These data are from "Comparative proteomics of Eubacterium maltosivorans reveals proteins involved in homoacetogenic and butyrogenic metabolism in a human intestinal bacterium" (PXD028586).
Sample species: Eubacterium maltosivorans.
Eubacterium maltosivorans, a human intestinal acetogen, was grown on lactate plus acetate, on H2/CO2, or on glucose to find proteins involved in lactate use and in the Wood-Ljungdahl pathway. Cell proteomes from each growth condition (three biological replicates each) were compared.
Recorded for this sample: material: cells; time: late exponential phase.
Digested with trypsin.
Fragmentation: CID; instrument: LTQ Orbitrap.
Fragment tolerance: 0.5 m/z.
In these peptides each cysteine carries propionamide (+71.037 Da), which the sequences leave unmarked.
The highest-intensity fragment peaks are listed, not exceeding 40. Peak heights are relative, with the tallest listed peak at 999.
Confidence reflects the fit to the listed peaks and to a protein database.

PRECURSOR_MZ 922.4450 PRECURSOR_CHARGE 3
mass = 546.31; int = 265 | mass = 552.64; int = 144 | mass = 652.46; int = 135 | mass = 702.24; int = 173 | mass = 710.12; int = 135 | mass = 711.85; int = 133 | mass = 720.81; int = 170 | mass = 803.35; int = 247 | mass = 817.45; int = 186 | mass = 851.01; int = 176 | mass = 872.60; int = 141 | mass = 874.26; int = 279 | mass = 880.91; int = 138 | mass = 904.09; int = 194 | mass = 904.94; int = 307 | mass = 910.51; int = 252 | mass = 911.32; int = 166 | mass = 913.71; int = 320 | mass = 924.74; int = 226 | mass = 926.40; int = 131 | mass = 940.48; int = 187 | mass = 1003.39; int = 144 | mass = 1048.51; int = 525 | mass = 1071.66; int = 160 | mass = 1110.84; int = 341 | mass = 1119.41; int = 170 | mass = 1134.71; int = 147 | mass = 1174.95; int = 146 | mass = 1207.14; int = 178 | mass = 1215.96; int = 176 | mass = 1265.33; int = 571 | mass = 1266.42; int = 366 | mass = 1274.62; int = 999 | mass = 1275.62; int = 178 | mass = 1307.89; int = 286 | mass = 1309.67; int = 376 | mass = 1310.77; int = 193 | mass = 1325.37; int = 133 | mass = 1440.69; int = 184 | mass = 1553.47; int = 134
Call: EIKGELADADAVLCM(+15.99)ACGDGVQTVAK
Reliability: 0.90
Mass error: +1.8 ppm | Taxon: Eubacterium maltosivorans | Neutral mass: 2764.313 Da
Assignments:
mass = 546.31; int = 265; annotation = y(5) | mass = 552.64; int = 144; annotation = ? | mass = 652.46; int = 135; annotation = b(6)-H2O | mass = 702.24; int = 173; annotation = y(7) | mass = 710.12; int = 135; annotation = ? | mass = 711.85; int = 133; annotation = y(13)-H2O²⁺ | mass = 720.81; int = 170; annotation = y(13)²⁺ | mass = 803.35; int = 247; annotation = ? | mass = 817.45; int = 186; annotation = y(8) | mass = 851.01; int = 176; annotation = ? | mass = 872.60; int = 141; annotation = ? | mass = 874.26; int = 279; annotation = y(9) | mass = 880.91; int = 138; annotation = ? | mass = 904.09; int = 194; annotation = ? | mass = 904.94; int = 307; annotation = ? | mass = 910.51; int = 252; annotation = b(9)-NH3 | mass = 911.32; int = 166; annotation = b(9)-NH3 isotope | mass = 913.71; int = 320; annotation = ? | mass = 924.74; int = 226; annotation = ? | mass = 926.40; int = 131; annotation = ? | mass = 940.48; int = 187; annotation = ? | mass = 1003.39; int = 144; annotation = ? | mass = 1048.51; int = 525; annotation = y(10) | mass = 1071.66; int = 160; annotation = ? | mass = 1110.84; int = 341; annotation = b(21)²⁺ | mass = 1119.41; int = 170; annotation = y(11) | mass = 1134.71; int = 147; annotation = ? | mass = 1174.95; int = 146; annotation = b(22)²⁺ | mass = 1207.14; int = 178; annotation = ? | mass = 1215.96; int = 176; annotation = b(23)-H2O²⁺ | mass = 1265.33; int = 571; annotation = ? | mass = 1266.42; int = 366; annotation = ? | mass = 1274.62; int = 999; annotation = b(24)²⁺ | mass = 1275.62; int = 178; annotation = ? | mass = 1307.89; int = 286; annotation = ? | mass = 1309.67; int = 376; annotation = y(25)-H2O²⁺ or b(25)²⁺ | mass = 1310.77; int = 193; annotation = ? | mass = 1325.37; int = 133; annotation = ? | mass = 1440.69; int = 184; annotation = y(13) | mass = 1553.47; int = 134; annotation = ?